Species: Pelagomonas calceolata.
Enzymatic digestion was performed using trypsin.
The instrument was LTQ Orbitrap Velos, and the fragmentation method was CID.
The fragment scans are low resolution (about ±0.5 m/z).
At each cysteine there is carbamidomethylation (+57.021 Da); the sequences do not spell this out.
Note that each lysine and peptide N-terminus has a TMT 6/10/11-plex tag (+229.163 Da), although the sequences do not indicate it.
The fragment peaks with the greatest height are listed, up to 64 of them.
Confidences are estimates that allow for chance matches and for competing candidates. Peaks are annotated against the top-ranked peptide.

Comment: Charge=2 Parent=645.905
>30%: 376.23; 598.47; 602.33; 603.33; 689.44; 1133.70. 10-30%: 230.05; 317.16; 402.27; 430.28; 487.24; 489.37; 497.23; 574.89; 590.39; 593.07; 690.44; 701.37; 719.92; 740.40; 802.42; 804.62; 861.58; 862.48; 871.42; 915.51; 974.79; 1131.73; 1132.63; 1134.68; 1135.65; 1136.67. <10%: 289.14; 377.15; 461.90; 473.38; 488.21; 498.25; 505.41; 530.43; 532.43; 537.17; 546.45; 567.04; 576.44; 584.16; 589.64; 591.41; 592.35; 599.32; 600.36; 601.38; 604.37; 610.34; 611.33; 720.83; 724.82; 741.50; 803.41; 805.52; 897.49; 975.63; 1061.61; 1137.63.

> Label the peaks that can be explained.
376.23 y1 +K
489.37 y2 +L
590.39 y3 +T
689.44 y4 +V
804.62 y5 +D
861.58 y6 +G
317.16 b1 +S
430.28 b2 +I
487.24 b3 +G
602.33 b4 +D
701.37 b5 +V
802.42 b6 +T
915.51 b7 +L
897.49 b7-H2O
289.14 a1
402.27 a2
377.15 y1 isotope
591.41 y3 isotope
603.33 b4 isotope
690.44 y4 isotope
803.41 b6 isotope
805.52 y5 isotope
862.48 y6 isotope

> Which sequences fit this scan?
SIGDVTLK [near certain]

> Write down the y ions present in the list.
y1, y2, y3, y4, y5 and y6.

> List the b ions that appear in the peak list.
b1, b2, b3, b4, b5, b6 and b7.

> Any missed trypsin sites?
No.